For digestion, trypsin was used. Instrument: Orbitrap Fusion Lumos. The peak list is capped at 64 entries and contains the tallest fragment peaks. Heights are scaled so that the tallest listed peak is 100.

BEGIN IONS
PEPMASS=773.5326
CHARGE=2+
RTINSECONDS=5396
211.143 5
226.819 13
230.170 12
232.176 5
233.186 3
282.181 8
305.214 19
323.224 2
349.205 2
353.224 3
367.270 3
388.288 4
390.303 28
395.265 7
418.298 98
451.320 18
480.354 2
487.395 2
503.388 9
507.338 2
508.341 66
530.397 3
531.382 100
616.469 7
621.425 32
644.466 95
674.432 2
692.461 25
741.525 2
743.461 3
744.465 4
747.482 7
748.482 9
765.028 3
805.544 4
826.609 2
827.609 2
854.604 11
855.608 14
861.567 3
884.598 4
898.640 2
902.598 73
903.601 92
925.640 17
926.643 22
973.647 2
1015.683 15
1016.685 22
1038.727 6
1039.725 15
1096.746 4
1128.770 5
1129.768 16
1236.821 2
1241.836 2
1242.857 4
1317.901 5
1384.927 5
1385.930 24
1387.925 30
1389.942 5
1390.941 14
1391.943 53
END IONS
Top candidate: [TMTpro]-LILPLAIGK[TMTpro]
Match confidence: confident, 99%
Modifications: a TMTpro tag on the N-terminus and a TMTpro tag on K9 | Error: -0.5 ppm | Explained intensity: 61% | Bonds covered: 8 of 8 | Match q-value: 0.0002 | Order not shown by the fragments: none
Fragment annotation: 531.382 [b2]; 418.298 [b1]; 644.466 [b3]; 902.598 [y6]; 508.341 [y2]; 621.425 [y3]; 390.303 [a1]; 692.461 [y4]; 305.214 [tag ion]; 451.320 [y1]; 925.640 [b6]; 1015.683 [y7]; 854.604 [b5]; 503.388 [a2]; 282.181 [int(PLA)]; 616.469 [a3]; 395.265 [int(LPLA)]; 1038.727 [b7]; 1128.770 [y8]; 211.143 [int(LP)]; 805.544 [y5]; 741.525 [b4]; 827.609 [a5 iso1]; 826.609 [a5]